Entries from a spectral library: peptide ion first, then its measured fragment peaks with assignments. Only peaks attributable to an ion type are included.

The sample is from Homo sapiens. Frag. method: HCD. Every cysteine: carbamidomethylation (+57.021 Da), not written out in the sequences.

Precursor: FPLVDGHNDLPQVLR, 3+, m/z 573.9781
{110.071, 0.32} immonium H
{120.081, 0.37} immonium F
{167.092, 0.06} GH-CO internal
{175.119, 0.40} y1
{183.149, 0.23} PL-CO internal
{195.087, 0.20} GH internal
{201.123, 0.16} DL-CO internal
{211.143, 0.19} PL internal
{226.118, 0.08} PQ internal
{229.118, 0.06} DL internal
{288.201, 0.09} y2
{306.692, 0.09} y5(2+)
{387.270, 0.26} y3
{424.154, 0.10} DGHN internal
{438.268, 0.08} LPQV internal
{515.329, 0.17} y4
{546.300, 0.17} y9(2+)
{612.383, 1.00} y5
{632.323, 0.08} y11(2+)
{681.857, 0.17} y12(2+)
{725.465, 0.31} y6
{738.396, 0.05} y13(2+)
{786.927, 0.18} y14(2+)
{840.490, 0.27} y7
{954.542, 0.47} y8
Posterior probability: 99%

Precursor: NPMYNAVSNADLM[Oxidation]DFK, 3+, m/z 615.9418
{120.081, 0.19} immonium F
{129.102, 0.12} y1-H2O
{130.086, 0.07} y1-NH3
{136.076, 0.08} immonium Y
{147.113, 0.14} y1
{158.092, 0.06} NA-CO internal
{186.087, 0.07} NA internal
{195.076, 0.06} b2-NH3
{202.082, 0.21} SN internal
{212.103, 0.14} b2
{273.119, 0.06} SNA internal
{278.113, 0.07} YN internal
{294.181, 0.38} y2
{326.114, 0.08} b3-NH3
{343.143, 0.16} b3
{349.149, 0.07} YNA internal
{376.152, 0.08} DLM[Oxidation] internal
{392.160, 0.08} PMY internal
{409.207, 0.18} y3
{489.180, 0.08} b4-NH3
{491.178, 0.06} DLM[Oxidation]D internal
{492.246, 0.11} y4-CH4SO
{506.206, 0.23} b4
{556.242, 0.24} y4
{577.242, 0.15} PMYNA internal
{603.222, 0.13} b5-NH3
{605.329, 0.18} y5-CH4SO
{620.244, 0.33} b5
{663.286, 0.07} a6
{669.326, 0.37} y5
{674.260, 0.45} b6-NH3
{691.286, 1.00} b6
{720.355, 0.26} y6-CH4SO
{773.323, 0.09} b7-NH3
{784.354, 0.55} y6
{790.352, 0.12} b7
{791.389, 0.17} y7-CH4SO
{855.389, 0.29} y7
{859.369, 0.08} b8-H2O
{905.436, 0.09} y8-CH4SO
{952.408, 0.06} y8-NH3
{969.432, 0.14} y8
{992.466, 0.27} y9-CH4SO
{1039.439, 0.19} y9-NH3
{1056.465, 0.38} y9
Posterior probability: 99%

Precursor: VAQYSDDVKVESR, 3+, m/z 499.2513
{136.076, 0.14} immonium Y
{143.118, 0.18} a2
{158.092, 0.18} y1-NH3
{171.113, 0.11} b2
{175.119, 1.00} y1
{200.103, 0.16} AQ internal
{262.151, 0.18} y2
{264.134, 0.10} QY-CO internal
{271.176, 0.08} a3
{292.128, 0.04} QY internal
{299.170, 0.05} b3
{309.682, 0.06} y5(2+)
{318.092, 0.11} SDD internal
{359.217, 0.07} y6(2+)
{391.193, 0.13} y3
{416.728, 0.05} y7(2+)
{456.280, 0.09} VKVE internal
{474.242, 0.07} y8(2+)
{481.156, 0.05} YSDD internal
{490.261, 0.26} y4
{517.758, 0.26} y9(2+)
{599.290, 0.24} y10(2+)
{618.355, 0.30} y5
{654.316, 0.12} y11-H2O(2+)
{654.806, 0.16} y11-NH3(2+)
{698.837, 0.05} y12(2+)
{717.422, 0.17} y6
{832.451, 0.09} y7
{947.479, 0.12} y8
{1034.510, 0.30} y9
{1197.574, 0.16} y10
Posterior probability: 99%

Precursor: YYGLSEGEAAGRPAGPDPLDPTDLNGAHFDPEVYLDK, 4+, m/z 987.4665
{129.103, 0.12} y1-H2O
{130.087, 0.07} y1-NH3
{136.076, 1.00} immonium Y
{147.113, 0.19} y1
{258.145, 0.07} GLS internal
{262.140, 0.24} y2
{299.139, 0.95} a2
{326.171, 0.07} DPL internal
{327.134, 0.38} b2
{375.224, 0.15} y3
{384.156, 0.90} b3
{469.245, 0.20} a4
{497.240, 0.07} b4
{538.289, 0.20} y4
{631.806, 0.15} y10(2+)
{809.400, 0.12} y14(2+)
{863.452, 0.43} y7
{957.455, 0.07} y17-NH3(2+)
{965.963, 0.60} y17(2+)
{969.470, 0.10} y27(3+)
{978.477, 0.13} y8
{993.154, 0.08} y28(3+)
{1016.829, 0.11} y29(3+)
{1017.164, 0.25} y29(3+) isotope
{1023.476, 0.08} y18(2+)
{1078.850, 0.26} y31(3+)
{1121.864, 0.12} y32(3+)
{1125.547, 0.13} y9
{1128.545, 0.25} y20(2+)
{1150.876, 0.26} y33(3+)
{1207.577, 0.18} y35(3+)
{1262.605, 0.14} y10
Posterior probability: 99%

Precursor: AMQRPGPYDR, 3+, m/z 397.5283
{136.075, 0.01} immonium Y
{175.090, 0.25} a2
{175.119, 0.08} y1
{203.085, 0.05} b2
{275.635, 0.02} y4(2+)
{285.166, 0.02} QR internal
{352.669, 0.02} y6(2+)
{373.849, 0.07} y9(3+)
{430.721, 0.09} y7(2+)
{453.210, 0.02} y3
{485.744, 0.08} y8-H2O(2+)
{486.239, 0.18} y8-NH3(2+)
{494.751, 1.00} y8(2+)
{550.262, 0.02} y4
{551.756, 0.02} y9-NH3(2+)
{560.271, 0.30} y9(2+)
{704.336, 0.05} y6
Posterior probability: 99%

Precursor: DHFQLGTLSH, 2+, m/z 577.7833
{110.072, 0.44} immonium H
{120.081, 0.04} immonium F
{156.077, 0.63} y1
{225.098, 0.33} a2
{235.083, 0.18} b2-H2O
{243.109, 0.34} y2
{253.093, 1.00} b2
{257.140, 0.02} HF-CO internal
{276.134, 0.05} FQ internal
{285.135, 0.04} HF internal
{356.194, 0.06} y3
{382.152, 0.14} b3-H2O
{389.219, 0.03} FQL internal
{400.162, 0.32} b3
{457.240, 0.04} y4
{496.248, 0.06} y5-H2O
{510.210, 0.06} b4-H2O
{514.261, 0.12} y5
{528.221, 0.16} b4
{613.309, 0.02} a5
{623.294, 0.03} b5-H2O
{627.347, 0.11} y6
{641.303, 0.08} b5
{698.328, 0.04} b6
{737.397, 0.05} y7-H2O
{738.381, 0.12} y7-NH3
{781.364, 0.06} b7-H2O
{884.460, 0.03} y8-H2O
{894.448, 0.02} b8-H2O
{902.474, 0.11} y8
Posterior probability: 99%